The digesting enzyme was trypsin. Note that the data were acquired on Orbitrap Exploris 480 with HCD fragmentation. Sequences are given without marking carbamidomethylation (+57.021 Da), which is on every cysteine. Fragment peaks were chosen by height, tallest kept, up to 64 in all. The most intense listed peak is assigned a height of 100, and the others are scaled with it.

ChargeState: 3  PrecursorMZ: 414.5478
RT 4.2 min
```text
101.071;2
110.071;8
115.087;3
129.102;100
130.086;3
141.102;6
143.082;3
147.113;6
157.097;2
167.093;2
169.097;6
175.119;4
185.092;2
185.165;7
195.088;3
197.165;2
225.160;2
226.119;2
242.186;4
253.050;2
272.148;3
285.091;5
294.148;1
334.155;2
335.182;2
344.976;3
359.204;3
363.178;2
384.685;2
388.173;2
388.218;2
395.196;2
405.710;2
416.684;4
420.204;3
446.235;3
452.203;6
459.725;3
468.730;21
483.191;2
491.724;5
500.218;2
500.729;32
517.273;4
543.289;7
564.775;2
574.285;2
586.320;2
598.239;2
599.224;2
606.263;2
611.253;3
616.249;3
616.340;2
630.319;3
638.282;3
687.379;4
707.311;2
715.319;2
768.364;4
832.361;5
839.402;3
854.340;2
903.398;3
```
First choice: LKPAGHNETM[+15.9949]K
How sure: very high
Alternatives: none close
Chemical formula: C52H88N16O17S
Mass error: -1.5 ppm
Intensity explained: 67%
Bonds covered: 9 of 10
Neutral mass: 1240.622 Da
Stretches of unproven order: N7-E8
Ion assignments:
147.113 y1
294.148 y2
395.196 y3
638.282 y5
388.173 y6++
832.361 y7
416.684 y7++
903.398 y8
452.203 y8++
500.729 y9++
334.155 y9+++
564.775 y10++
242.186 b2
129.102 y1-H2O
130.086 y1-NH3
574.285 y5-CH4SO
768.364 y7-CH4SO
384.685 y7-CH4SO++
839.402 y8-CH4SO
420.204 y8-CH4SO++
468.730 y9-CH4SO++
491.724 y9-H2O++
225.160 b2-NH3
226.119 internal PAG
363.178 internal PAGH
606.263 internal PAGHNE
110.071 immonium H